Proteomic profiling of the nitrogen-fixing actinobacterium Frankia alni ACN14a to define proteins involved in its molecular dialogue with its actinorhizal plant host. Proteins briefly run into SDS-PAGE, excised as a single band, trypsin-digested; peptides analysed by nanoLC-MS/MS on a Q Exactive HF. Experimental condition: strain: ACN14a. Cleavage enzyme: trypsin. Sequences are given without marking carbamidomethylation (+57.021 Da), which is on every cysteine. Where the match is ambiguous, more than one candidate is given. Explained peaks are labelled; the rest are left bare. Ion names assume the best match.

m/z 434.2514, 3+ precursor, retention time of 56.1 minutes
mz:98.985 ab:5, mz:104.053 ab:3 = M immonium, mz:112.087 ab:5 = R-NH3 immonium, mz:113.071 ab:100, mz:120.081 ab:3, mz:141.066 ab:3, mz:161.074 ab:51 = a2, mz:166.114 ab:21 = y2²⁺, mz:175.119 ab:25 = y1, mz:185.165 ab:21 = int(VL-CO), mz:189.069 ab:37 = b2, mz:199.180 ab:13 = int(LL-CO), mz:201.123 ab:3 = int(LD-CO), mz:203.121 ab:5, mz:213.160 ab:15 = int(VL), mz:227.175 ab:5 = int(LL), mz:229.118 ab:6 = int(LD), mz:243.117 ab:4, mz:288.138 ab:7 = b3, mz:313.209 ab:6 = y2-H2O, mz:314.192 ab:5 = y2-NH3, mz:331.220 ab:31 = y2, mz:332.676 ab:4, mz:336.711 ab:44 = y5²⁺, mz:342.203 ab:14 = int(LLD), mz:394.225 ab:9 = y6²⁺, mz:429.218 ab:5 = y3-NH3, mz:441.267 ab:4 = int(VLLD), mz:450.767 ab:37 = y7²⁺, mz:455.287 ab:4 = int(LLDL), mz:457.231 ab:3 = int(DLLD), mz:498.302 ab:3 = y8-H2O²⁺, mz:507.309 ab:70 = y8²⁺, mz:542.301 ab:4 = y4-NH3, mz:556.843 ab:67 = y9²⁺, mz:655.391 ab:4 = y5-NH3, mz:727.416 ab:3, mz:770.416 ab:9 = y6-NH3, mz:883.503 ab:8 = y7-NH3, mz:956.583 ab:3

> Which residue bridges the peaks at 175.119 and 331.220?
They sit 156.101 apart, and that matches arginine (R) (residue mass 156.101).

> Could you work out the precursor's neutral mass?
It comes to 1299.732 Da, via (m/z − 1.00728) × 3.

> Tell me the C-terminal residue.
That is arginine (R).

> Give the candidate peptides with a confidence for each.
1. GMVLLDLLDRR | confident

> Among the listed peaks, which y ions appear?
y1, y2, y5, y6, y7, y8 and y9.